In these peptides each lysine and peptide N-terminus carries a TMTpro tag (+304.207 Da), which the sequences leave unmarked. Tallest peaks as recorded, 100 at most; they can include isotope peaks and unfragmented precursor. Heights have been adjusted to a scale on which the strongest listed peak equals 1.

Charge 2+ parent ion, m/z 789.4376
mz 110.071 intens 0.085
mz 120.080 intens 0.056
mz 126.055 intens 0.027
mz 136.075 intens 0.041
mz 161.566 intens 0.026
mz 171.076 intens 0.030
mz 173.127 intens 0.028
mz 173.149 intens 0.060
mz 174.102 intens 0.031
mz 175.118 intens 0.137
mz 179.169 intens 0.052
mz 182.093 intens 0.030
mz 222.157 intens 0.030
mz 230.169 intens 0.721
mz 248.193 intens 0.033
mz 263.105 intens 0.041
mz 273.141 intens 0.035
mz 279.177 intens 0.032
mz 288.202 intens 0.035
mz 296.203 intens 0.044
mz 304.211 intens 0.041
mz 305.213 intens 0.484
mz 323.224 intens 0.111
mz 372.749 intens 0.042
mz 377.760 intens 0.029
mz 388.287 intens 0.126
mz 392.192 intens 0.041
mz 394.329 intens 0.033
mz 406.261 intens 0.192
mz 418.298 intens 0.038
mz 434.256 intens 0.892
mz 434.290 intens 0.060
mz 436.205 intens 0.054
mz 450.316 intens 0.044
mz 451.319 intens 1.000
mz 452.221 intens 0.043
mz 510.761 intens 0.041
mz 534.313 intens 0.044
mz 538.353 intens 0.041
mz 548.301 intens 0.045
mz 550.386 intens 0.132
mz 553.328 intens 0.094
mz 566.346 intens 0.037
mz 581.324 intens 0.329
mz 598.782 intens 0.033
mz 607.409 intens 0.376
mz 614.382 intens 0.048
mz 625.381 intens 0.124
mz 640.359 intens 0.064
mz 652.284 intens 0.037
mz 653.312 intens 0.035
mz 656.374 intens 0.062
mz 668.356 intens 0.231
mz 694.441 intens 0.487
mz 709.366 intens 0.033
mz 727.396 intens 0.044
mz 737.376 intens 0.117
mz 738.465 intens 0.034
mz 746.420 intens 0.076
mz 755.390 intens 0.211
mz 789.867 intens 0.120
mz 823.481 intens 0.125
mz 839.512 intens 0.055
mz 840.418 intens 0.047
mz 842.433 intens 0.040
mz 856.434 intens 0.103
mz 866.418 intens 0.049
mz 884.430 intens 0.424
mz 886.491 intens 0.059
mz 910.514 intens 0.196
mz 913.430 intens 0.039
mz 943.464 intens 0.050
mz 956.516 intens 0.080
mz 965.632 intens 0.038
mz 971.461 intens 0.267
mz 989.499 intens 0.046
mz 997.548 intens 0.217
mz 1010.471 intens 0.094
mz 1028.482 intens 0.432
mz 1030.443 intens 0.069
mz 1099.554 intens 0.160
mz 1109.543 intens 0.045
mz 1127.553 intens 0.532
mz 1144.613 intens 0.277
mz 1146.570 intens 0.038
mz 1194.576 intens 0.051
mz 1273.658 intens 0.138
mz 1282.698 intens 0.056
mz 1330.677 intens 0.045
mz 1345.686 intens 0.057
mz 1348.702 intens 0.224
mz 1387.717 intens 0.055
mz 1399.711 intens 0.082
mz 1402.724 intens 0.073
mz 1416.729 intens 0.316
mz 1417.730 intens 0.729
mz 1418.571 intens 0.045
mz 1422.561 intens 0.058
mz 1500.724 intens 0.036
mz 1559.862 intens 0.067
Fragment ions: imm. F at 120.080 | cleaved tag at 305.213 | a1 at 406.261 | b1 at 434.256 | y1-17 at 434.290 | y1 at 451.319 | y2 at 550.386 | a2 at 553.328 | b2 at 581.324 | y3 at 607.409 | a3 at 640.359 | b3 at 668.356 | y4 at 694.441 | a4 at 727.396 | b4-18 at 737.376 | b4 at 755.390 | y5 at 823.481 | a5 at 856.434 | b5-18 at 866.418 | b5 at 884.430 | y6 at 910.514 | a6 at 943.464 | b6 at 971.461 | y7 at 997.548 | b7-18 at 1010.471 | b7 at 1028.482 | a8 at 1099.554 | b8-18 at 1109.543 | b8 at 1127.553 | y8 at 1144.613
Possible peptides: {"EFSSESGVK": "99%"}
Modified residues: only the fixed ones
Elemental formula: C57[13C]14H114N12[15N]4O23
Calculated mass: 1576.8594 Da
Share of listed intensity explained: 59%

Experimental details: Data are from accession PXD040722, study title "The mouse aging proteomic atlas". The sample comes from Mus musculus. Sample details: strain: C57BL/6J; genotype: wild type; mixed in run: ages 6, 15, 24 and 30 months. The peptides result from digestion with trypsin. Recorded on Orbitrap Fusion Lumos.